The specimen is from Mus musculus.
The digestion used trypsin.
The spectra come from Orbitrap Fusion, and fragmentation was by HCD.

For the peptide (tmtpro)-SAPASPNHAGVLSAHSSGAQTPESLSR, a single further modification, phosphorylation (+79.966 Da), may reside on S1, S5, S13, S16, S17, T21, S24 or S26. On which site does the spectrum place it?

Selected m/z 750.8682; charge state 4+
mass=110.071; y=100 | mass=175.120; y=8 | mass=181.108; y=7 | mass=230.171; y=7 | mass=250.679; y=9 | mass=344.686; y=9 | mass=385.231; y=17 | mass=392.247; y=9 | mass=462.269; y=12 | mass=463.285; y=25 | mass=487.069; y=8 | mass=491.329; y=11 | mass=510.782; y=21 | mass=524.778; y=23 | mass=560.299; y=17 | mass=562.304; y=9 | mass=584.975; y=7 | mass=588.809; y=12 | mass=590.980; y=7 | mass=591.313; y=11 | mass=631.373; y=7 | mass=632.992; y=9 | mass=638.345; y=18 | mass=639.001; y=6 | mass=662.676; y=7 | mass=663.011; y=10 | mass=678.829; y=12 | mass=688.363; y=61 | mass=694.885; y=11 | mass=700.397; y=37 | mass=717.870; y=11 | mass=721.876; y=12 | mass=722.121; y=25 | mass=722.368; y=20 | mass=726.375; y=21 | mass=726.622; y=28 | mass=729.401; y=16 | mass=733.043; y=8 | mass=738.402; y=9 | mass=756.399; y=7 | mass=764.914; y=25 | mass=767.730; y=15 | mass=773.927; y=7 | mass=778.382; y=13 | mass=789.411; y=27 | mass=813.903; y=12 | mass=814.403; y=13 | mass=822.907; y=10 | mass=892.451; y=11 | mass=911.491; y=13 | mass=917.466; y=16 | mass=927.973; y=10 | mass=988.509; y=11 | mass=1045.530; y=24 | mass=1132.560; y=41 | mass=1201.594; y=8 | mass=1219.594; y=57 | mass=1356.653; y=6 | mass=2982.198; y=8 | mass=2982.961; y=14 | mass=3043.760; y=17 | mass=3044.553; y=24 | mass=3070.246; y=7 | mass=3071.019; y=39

Result: site S5, (tmtpro)-SAPAS(ph)PNHAGVLSAHSSGAQTPESLSR. A modification at S5 accounts for b1+ at 392.247, b2+ at 463.285 and b4+ at 631.373, whereas one at S1 does not. Fits S5, not S13: y18++ at 892.451 and y19++ at 927.973. The site that agrees with y13++ at 678.829, y16++ at 814.403 and y12+ at 1219.594 is S5 and not S16.

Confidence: confident, 99%
Fragment matches: 110.071: Imm-H, 175.120: y1+, 344.686: y6++, 392.247: b1+, 462.269: y4+, 463.285: b2+, 524.778: b8-H3PO4++, 560.299: b9-H3PO4++, 588.809: b10-H3PO4++, 591.313: y5+, 631.373: b4+, 638.345: b11-H3PO4++, 678.829: y13++, 688.363: y6+, 694.885: b12-H3PO4++, 700.397: b5-H3PO4+, 726.375: parent-H3PO4++++, 726.622: parent-H3PO4++++ M+1, 738.402: b13-H3PO4++, 773.927: b14-H3PO4++, 778.382: b13-H2O++, 789.411: y7+, 813.903: b14-H2O++, 814.403: y16++, 822.907: b14++, 892.451: y18++, 911.491: b7-H3PO4+, 917.466: y8+, 927.973: y19++, 988.509: y9+, 1045.530: y10+, 1132.560: y11+, 1201.594: y12-H2O+, 1219.594: y12+, 1356.653: y13+